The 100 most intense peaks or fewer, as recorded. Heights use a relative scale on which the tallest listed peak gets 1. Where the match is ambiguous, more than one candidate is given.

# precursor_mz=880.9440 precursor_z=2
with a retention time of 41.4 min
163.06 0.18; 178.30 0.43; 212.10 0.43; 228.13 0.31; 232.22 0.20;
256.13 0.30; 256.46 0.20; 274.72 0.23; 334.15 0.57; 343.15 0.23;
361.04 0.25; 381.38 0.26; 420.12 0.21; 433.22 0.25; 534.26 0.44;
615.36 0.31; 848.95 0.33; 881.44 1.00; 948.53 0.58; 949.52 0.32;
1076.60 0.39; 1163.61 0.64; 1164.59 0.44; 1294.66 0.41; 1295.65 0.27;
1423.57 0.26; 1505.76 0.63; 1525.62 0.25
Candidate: PASPNMSQGYLAQVAAR
Probability correct: 45%
Other possibilities: PASPNMSQGYIAQVAAR (prob. 45%)
Observed mass: 1759.873 Da
Ions assigned (top candidate):
int(PN) 212.10
a(3)+ 228.13
b(3)+ 256.13
int(PNM) 343.15
y(6)+ 615.36
y(9)+ 948.53
y(10)+ 1076.60
y(11)+ 1163.61
y(12)+ 1294.66
y(12)+ M+1 1295.65
y(14)+ 1505.76

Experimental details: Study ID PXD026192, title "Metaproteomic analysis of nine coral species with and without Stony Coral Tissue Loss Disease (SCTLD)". Sample conditions: organism: Pseudodiploria strigosa; material: coral nubbin (tissue with skeleton). The protein sample was treated with trypsin for digestion. Mass spectrometer: Orbitrap Fusion Lumos.